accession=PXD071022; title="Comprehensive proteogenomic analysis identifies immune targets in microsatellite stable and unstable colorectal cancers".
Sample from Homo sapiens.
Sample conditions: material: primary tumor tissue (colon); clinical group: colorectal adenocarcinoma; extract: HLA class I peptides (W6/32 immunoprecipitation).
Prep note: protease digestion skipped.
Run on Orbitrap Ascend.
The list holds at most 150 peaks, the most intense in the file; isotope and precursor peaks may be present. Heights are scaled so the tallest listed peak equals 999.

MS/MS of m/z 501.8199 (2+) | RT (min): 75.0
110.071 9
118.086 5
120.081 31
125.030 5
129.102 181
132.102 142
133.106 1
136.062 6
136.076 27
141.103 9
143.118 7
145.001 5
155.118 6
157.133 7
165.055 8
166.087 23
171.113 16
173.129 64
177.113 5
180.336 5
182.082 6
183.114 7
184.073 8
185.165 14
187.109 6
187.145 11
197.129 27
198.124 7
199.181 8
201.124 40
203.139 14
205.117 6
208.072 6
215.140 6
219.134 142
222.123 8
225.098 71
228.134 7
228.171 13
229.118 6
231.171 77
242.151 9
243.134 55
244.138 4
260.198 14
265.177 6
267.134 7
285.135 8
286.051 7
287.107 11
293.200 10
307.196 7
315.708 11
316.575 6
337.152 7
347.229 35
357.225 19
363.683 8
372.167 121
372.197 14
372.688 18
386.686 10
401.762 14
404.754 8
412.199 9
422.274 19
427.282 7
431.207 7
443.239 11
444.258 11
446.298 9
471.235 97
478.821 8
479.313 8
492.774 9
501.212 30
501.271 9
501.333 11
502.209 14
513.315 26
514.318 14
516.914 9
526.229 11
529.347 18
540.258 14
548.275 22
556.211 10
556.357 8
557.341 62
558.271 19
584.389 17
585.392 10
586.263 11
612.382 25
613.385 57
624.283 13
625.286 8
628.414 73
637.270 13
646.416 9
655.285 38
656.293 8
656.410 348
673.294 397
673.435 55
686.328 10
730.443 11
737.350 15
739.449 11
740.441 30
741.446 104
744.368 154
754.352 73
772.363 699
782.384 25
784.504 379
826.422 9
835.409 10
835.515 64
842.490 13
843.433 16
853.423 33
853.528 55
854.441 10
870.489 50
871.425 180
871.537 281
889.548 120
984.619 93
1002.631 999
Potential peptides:
1. SLRSIVKSL: very high
Formula: C44H83N13O13; Monoisotopic mass: 1001.6233 Da; Precursor mass error: +1.9 ppm; Matched intensity: 42%; Bonds covered: 7 of 8; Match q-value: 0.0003; Source protein: COMM domain-containing protein 7 (COMMD7, Q86VX2); Position in protein: 67-75; Neutral mass: 1001.625 Da; Order not shown by the fragments: S1-L2
Ions assigned: 132.102 = y1; 133.106 = y1 M+1; 173.129 = a2; 183.114 = b2-H2O; 201.124 = b2; 215.140 = y4-NH3 2+; 219.134 = y2; 347.229 = y3; 357.225 = b3; 401.762 = y7 2+; 444.258 = b4; 446.298 = y4; 529.347 = a5; 557.341 = b5; 628.414 = a6; 646.416 = y6; 656.410 = b6; 784.504 = b7; 853.528 = b8-H2O; 871.537 = b8; 1002.631 = p